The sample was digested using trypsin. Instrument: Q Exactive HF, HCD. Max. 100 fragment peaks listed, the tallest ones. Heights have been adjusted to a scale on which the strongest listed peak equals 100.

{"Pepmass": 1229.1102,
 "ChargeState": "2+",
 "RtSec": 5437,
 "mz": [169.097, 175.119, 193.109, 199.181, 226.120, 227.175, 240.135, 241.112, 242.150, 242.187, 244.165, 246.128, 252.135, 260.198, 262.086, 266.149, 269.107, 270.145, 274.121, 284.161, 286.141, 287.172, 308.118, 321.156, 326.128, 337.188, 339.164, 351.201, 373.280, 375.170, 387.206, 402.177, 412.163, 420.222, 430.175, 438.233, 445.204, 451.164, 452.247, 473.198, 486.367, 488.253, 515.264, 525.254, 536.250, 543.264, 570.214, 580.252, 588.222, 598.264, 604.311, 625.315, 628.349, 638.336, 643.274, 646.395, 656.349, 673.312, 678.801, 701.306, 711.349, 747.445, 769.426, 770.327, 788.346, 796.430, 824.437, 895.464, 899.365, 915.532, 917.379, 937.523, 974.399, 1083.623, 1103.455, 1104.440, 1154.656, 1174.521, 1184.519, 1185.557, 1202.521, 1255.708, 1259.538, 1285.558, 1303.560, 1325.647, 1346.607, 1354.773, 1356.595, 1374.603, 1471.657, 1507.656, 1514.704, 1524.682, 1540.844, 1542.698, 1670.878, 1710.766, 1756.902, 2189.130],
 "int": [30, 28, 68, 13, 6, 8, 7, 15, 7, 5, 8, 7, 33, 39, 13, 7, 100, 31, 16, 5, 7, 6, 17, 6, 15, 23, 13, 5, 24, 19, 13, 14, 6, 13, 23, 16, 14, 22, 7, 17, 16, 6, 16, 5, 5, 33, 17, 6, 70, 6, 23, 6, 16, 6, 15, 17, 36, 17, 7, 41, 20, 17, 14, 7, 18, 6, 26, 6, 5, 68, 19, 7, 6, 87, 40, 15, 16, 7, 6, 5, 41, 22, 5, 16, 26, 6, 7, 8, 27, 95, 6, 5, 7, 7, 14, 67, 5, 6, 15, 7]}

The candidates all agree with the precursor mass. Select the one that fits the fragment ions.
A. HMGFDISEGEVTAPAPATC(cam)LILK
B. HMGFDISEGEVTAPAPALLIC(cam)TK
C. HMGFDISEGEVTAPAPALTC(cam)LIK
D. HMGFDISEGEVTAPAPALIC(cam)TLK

Option A: HMGFDISEGEVTAPAPATC(cam)LILK.

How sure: almost certain
Assigned peaks:
int. AP	169.097
int. LI-CO	199.181
int. LI	227.175
int. APA	240.135
a2+	241.112
y2-H2O+	242.187
int. C(cam)L-CO	246.128
int. TAP-H2O	252.135
y2+	260.198
int. TC(cam)	262.086
int. PAP	266.149
b2+	269.107
int. TAP	270.145
int. C(cam)L	274.121
int. GEV	286.141
b3-H2O+	308.118
b3+	326.128
int. APAP	337.188
y3+	373.280
int. TC(cam)L	375.170
int. C(cam)LI	387.206
int. PATC(cam)	430.175
int. PAPAT	438.233
a4+	445.204
int. MGFD	451.164
b4+	473.198
y4+	486.367
int. TC(cam)LI	488.253
int. PATC(cam)L	543.264
b5-H2O+	570.214
b5+	588.222
int. PAPATC(cam)	598.264
y12++	628.349
b12-H2O++	643.274
y5+	646.395
a6+	673.312
b13-H2O++	678.801
b6+	701.306
y6+	747.445
b7-H2O+	770.327
b7+	788.346
b8-H2O+	899.365
y8+	915.532
b8+	917.379
b9+	974.399
y10+	1083.623
b10+	1103.455
y11+	1154.656
a11+	1174.521
b11-H2O+	1184.519
b11+	1202.521
y12+	1255.708
b12-H2O+	1285.558
b12+	1303.560
a13+	1346.607
y13+	1354.773
b13-H2O+	1356.595
b13+	1374.603
b14+	1471.657
a15+	1514.704
b15-H2O+	1524.682
y15+	1540.844
b15+	1542.698
b17+	1710.766
y17+	1756.902
y21+	2189.130